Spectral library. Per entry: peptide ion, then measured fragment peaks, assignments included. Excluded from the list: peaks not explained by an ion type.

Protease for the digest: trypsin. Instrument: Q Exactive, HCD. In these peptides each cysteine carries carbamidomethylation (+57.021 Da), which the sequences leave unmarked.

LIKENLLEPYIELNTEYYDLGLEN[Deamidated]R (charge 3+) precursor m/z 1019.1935
#1 {227.102, 40%} [internal EP]
#2 {233.128, 36%} [internal PY-CO]
#3 {243.134, 22%} [internal LE]
#4 {261.123, 52%} [internal PY]
#5 {290.146, 27%} [y2]
#6 {374.207, 24%} [internal PYI]
#7 {419.188, 19%} [y3]
#8 {503.250, 43%} [internal LEPY]
#9 {589.294, 57%} [y5]
#10 {598.357, 31%} [b5]
#11 {616.334, 16%} [internal PYIEL]
#12 {702.378, 73%} [y6]
#13 {711.439, 24%} [b6]
#14 {817.405, 50%} [y7]
#15 {824.523, 22%} [b7]
#16 {953.566, 61%} [b8]
#17 {980.469, 77%} [y8]
#18 {1143.533, 100%} [y9]
#19 {1213.682, 24%} [b10]
#20 {1272.576, 52%} [y10]
#21 {1373.624, 48%} [y11]
#22 {1455.811, 17%} [b12]
#23 {1470.644, 29%} [y12-NH3]
#24 {1487.664, 57%} [y12]
#25 {1600.750, 22%} [y13]
#26 {1729.796, 29%} [y14]
Confidence in the match: 99%

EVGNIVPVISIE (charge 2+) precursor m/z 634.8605
#1 {102.055, 16%} [a1]
#2 {130.050, 28%} [y1-H2O]
#3 {148.060, 90%} [y1]
#4 {169.134, 47%} [internal VP-CO]
#5 {172.072, 19%} [internal GN]
#6 {185.165, 17%} [internal IV-CO]
#7 {197.128, 84%} [internal VP]
#8 {201.123, 100%} [a2]
#9 {211.108, 14%} [b2-H2O]
#10 {213.160, 15%} [internal IV]
#11 {229.118, 27%} [b2]
#12 {261.145, 56%} [y2]
#13 {285.155, 18%} [internal GNI]
#14 {296.197, 19%} [internal VPV]
#15 {310.212, 36%} [internal IVP]
#16 {382.171, 24%} [b4-H2O]
#17 {384.224, 22%} [internal VGNI]
#18 {397.245, 37%} [internal PVIS]
#19 {400.182, 17%} [b4]
#20 {485.272, 14%} [a5]
#21 {495.256, 54%} [b5-H2O]
#22 {496.240, 15%} [b5-NH3]
#23 {513.268, 35%} [b5]
#24 {584.340, 16%} [a6]
#25 {594.324, 21%} [b6-H2O]
#26 {595.305, 22%} [b6-NH3]
#27 {612.334, 54%} [b6]
#28 {657.384, 16%} [y6]
#29 {808.455, 17%} [b8]
Confidence in the match: 99%

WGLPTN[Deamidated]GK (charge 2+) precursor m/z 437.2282
#1 {70.066, 24%} [Imm-P]
#2 {74.061, 5%} [Imm-T]
#3 {84.081, 17%} [Imm-K-NH3]
#4 {86.097, 100%} [Imm-L/I]
#5 {129.102, 22%} [y1-H2O]
#6 {130.086, 9%} [y1-NH3]
#7 {143.118, 6%} [internal GL-CO]
#8 {147.113, 15%} [y1]
#9 {159.092, 79%} [Imm-W]
#10 {171.113, 6%} [internal GL]
#11 {199.108, 5%} [internal PT]
#12 {204.134, 41%} [y2]
#13 {244.108, 43%} [b2]
#14 {259.134, 6%} [y5^2+]
#15 {296.124, 4%} [internal PTN[Deamidated]-H2O]
#16 {314.134, 9%} [internal PTN[Deamidated]]
#17 {319.161, 29%} [y3]
#18 {420.209, 11%} [y4]
#19 {428.714, 13%} [parent-NH3^2+]
#20 {499.251, 12%} [y5-H2O]
#21 {517.262, 56%} [y5]
#22 {630.343, 5%} [y6]
#23 {687.367, 14%} [y7]
Confidence in the match: 99%

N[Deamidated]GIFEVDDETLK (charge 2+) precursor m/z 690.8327
#1 {102.055, 6%} [Imm-E]
#2 {120.081, 100%} [Imm-F]
#3 {129.102, 12%} [y1-H2O]
#4 {130.086, 6%} [y1-NH3]
#5 {147.113, 18%} [y1]
#6 {173.056, 20%} [b2]
#7 {258.145, 40%} [a3]
#8 {260.197, 14%} [y2]
#9 {286.140, 77%} [b3]
#10 {360.103, 6%} [internal DDE]
#11 {361.244, 20%} [y3]
#12 {461.151, 7%} [internal DDET]
#13 {490.288, 15%} [y4]
#14 {605.314, 22%} [y5]
#15 {720.341, 41%} [y6]
#16 {819.409, 72%} [y7]
#17 {930.441, 13%} [y8-H2O]
#18 {948.452, 60%} [y8]
#19 {1095.521, 90%} [y9]
Confidence in the match: 98%